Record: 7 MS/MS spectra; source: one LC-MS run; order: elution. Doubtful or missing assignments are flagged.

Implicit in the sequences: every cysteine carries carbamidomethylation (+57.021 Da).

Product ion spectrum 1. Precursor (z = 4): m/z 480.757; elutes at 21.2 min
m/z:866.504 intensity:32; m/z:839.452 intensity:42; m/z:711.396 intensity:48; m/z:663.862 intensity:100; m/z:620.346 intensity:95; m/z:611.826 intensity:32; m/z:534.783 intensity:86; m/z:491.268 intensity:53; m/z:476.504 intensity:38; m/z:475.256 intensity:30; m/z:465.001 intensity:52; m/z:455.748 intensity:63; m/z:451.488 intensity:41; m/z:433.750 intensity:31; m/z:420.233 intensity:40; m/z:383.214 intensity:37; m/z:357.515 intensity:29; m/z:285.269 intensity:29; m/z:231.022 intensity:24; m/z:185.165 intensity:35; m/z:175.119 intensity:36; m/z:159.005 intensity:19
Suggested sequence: VGHITATATSAAGASQLAHR (90%)
Modified residues: none | Backbone bonds with an ion: 7 of 19 | Neutral mass: 1918.999 Da | Residues the ladder does not order: V1-T9, G13-A14, S15-L17, A18-H19
Assignments: y1 at 175.119 | y3 at 383.214 | y8 2+ at 420.233 | y9 2+ at 455.748 | parent-NH3 4+ at 476.504 | y10 2+ at 491.268 | y11 2+ at 534.783 | y13-H2O 2+ at 611.826 | y6 at 711.396 | y8 at 839.452

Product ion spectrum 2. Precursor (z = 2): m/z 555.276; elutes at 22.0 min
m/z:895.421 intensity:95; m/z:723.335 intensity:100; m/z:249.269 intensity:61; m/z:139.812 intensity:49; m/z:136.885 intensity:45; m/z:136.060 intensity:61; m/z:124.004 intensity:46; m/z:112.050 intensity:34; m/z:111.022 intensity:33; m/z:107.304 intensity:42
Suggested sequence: LTTAGCALM[Oxidation]R (60%)
Neutral mass: 1108.537 Da
Assignments: y6 at 723.335 | y8 at 895.421

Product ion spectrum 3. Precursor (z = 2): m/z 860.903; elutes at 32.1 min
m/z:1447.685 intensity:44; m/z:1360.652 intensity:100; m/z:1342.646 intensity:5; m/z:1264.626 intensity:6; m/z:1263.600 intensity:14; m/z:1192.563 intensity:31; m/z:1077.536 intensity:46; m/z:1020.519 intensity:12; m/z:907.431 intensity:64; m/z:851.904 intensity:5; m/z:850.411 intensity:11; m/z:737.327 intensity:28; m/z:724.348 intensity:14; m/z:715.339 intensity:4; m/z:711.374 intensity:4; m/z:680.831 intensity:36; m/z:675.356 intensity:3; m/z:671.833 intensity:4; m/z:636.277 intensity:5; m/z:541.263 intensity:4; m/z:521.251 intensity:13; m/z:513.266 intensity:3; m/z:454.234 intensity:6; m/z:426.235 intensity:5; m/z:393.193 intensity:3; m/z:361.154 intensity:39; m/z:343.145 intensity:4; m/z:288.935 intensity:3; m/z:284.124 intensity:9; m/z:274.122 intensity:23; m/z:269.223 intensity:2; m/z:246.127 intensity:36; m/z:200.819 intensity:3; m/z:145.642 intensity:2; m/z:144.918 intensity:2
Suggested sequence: CLSPADGLGITDQSMR (99%)
Modified residues: only the fixed ones | Backbone bonds with an ion: 12 of 15 | Neutral mass: 1719.791 Da | Residues the ladder does not order: C1-L2, S14-R16
Assignments: a2 at 246.127 | b2 at 274.122 | internal PAD at 284.124 | b3-H2O at 343.145 | b3 at 361.154 | y3 at 393.193 | internal PADGL at 454.234 | y4 at 521.251 | y5 at 636.277 | y13 2+ at 680.831 | y14-H2O 2+ at 715.339 | y14 2+ at 724.348 | y6 at 737.327 | y7 at 850.411 | parent-H2O 2+ at 851.904 | y8 at 907.431 | y9 at 1020.519 | y10 at 1077.536 | y11 at 1192.563 | y12 at 1263.600 | y13-H2O at 1342.646 | y13 at 1360.652 | y14 at 1447.685

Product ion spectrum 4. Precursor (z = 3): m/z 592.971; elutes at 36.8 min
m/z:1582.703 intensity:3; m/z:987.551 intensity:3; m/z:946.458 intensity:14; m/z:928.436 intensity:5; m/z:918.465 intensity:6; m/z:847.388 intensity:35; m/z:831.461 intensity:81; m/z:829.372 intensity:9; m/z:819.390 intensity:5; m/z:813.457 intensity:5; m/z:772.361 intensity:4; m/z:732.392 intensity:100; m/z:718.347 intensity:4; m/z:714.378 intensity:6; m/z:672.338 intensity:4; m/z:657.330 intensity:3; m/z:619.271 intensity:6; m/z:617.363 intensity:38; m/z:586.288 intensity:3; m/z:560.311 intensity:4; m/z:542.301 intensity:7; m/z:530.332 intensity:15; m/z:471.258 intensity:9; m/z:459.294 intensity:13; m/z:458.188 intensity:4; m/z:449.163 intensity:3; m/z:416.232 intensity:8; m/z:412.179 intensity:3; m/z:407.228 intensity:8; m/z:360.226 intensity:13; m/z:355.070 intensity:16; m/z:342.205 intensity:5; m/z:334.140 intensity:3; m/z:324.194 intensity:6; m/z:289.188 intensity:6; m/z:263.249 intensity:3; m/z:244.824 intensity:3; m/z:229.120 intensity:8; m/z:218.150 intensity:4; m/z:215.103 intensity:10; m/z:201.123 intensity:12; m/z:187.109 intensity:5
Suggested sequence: EVLFADDGVVDSAVAAAK (99%)
Modified residues: none | Backbone bonds with an ion: 13 of 17 | Neutral mass: 1775.891 Da | Residues the ladder does not order: E1-V2, F4-A5, A17-K18
Assignments: internal VD-CO at 187.109 | a2 at 201.123 | internal VD at 215.103 | y2 at 218.150 | b2 at 229.120 | y3 at 289.188 | b3-H2O at 324.194 | internal FAD at 334.140 | b3 at 342.205 | y4 at 360.226 | y9-H2O 2+ at 407.228 | y9 2+ at 416.232 | y5 at 459.294 | b4-H2O at 471.258 | y6 at 530.332 | b5-H2O at 542.301 | b5 at 560.311 | y7 at 617.363 | b6-H2O at 657.330 | y8-H2O at 714.378 | y8 at 732.392 | b7-H2O at 772.361 | y9-H2O at 813.457 | a8 at 819.390 | b8-H2O at 829.372 | y9 at 831.461 | b8 at 847.388 | a9 at 918.465 | b9-H2O at 928.436 | b9 at 946.458 | y11 at 987.551

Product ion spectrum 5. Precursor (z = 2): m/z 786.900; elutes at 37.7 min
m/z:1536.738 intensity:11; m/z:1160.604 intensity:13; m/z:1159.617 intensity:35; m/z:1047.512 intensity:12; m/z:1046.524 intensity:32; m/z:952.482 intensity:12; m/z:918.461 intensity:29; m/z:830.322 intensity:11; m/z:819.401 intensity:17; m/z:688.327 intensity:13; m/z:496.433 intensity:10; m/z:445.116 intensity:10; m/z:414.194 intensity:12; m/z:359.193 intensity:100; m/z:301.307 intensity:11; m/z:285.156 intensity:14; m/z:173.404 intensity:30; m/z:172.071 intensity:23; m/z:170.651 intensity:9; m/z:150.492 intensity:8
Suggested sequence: GNLELQVESMIPDK (99%)
Modified residues: none | Backbone bonds with an ion: 7 of 13 | Neutral mass: 1571.785 Da | Residues the ladder does not order: G1-N2, E8-I11, P12-K14
Assignments: b2 at 172.071 | b3 at 285.156 | y3 at 359.193 | b4 at 414.194 | y7 at 819.401 | y8 at 918.461 | b9-H2O at 952.482 | y9 at 1046.524 | y10 at 1159.617

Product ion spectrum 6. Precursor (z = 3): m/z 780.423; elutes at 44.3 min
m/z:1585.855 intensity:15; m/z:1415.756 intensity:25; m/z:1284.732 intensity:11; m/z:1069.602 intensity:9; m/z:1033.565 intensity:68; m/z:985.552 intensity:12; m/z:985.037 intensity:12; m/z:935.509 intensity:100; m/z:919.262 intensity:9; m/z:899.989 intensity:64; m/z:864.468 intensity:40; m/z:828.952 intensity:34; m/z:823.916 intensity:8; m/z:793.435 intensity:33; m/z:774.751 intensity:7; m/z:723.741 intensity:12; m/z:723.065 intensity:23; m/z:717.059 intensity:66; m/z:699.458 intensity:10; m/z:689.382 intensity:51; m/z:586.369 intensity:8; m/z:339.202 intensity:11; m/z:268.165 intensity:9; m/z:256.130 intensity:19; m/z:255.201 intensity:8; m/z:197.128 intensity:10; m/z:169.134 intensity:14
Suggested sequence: ATTPVAAAAGIMSFDHVILIAGGR (90%)
Modified residues: none | Backbone bonds with an ion: 11 of 23 | Neutral mass: 2338.247 Da | Residues the ladder does not order: A1-T2, G10-I11, M12-V17, L19-R24
Assignments: internal PV-CO at 169.134 | internal PV at 197.128 | b3-H2O at 256.130 | internal PVA at 268.165 | internal PVAA at 339.202 | y6 at 586.369 | y21 3+ at 689.382 | y7 at 699.458 | y22 3+ at 723.065 | parent-NH3 3+ at 774.751 | y15 2+ at 793.435 | y16 2+ at 828.952 | y17 2+ at 864.468 | y18 2+ at 899.989 | y19 2+ at 935.509 | y20 2+ at 985.037 | y21 2+ at 1033.565 | y13 at 1415.756 | y15 at 1585.855

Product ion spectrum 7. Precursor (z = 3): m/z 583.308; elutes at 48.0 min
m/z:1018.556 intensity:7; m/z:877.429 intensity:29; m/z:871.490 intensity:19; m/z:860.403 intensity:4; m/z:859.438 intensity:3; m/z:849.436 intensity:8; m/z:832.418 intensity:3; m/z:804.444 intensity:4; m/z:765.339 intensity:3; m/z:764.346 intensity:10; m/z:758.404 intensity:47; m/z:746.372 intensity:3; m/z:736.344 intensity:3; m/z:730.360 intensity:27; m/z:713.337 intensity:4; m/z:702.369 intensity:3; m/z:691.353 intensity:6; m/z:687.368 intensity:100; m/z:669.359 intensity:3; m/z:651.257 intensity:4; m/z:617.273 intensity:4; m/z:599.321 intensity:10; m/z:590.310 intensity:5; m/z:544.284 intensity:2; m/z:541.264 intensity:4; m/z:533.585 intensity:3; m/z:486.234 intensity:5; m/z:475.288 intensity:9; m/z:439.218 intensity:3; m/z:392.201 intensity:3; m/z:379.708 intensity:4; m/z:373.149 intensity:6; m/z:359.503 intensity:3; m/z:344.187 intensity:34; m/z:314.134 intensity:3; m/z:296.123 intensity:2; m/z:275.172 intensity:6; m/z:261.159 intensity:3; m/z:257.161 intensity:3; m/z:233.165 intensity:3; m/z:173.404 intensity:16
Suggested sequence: WADLIMFLAPDTVQK (99%)
Modified residues: none | Backbone bonds with an ion: 10 of 14 | Neutral mass: 1746.902 Da | Residues the ladder does not order: W1-D3, T12-V13, Q14-K15
Assignments: internal FL-CO at 233.165 | y2-H2O at 257.161 | internal FL at 261.159 | y2 at 275.172 | internal PDT-H2O at 296.123 | internal PDT at 314.134 | y6 2+ at 344.187 | b3 at 373.149 | y7 2+ at 379.708 | internal IMF at 392.201 | y4 at 475.288 | b4 at 486.234 | internal PDTVQ at 541.264 | y5 at 590.310 | b5 at 599.321 | y6-H2O at 669.359 | y6 at 687.368 | a6 at 702.369 | b6 at 730.360 | y7 at 758.404 | a7 at 849.436 | y8 at 871.490 | b7 at 877.429 | y9 at 1018.556

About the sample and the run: The biological material was derived from Ferrimicrobium acidiphilum DSM 19497. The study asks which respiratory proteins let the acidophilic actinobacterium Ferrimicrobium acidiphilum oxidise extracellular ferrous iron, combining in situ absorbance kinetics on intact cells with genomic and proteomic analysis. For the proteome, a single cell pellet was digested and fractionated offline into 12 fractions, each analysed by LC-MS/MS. Sample details: strain: DSM 19497; material: cells. The protease used was trypsin. Mass spectrometer Orbitrap Fusion, fragmentation HCD.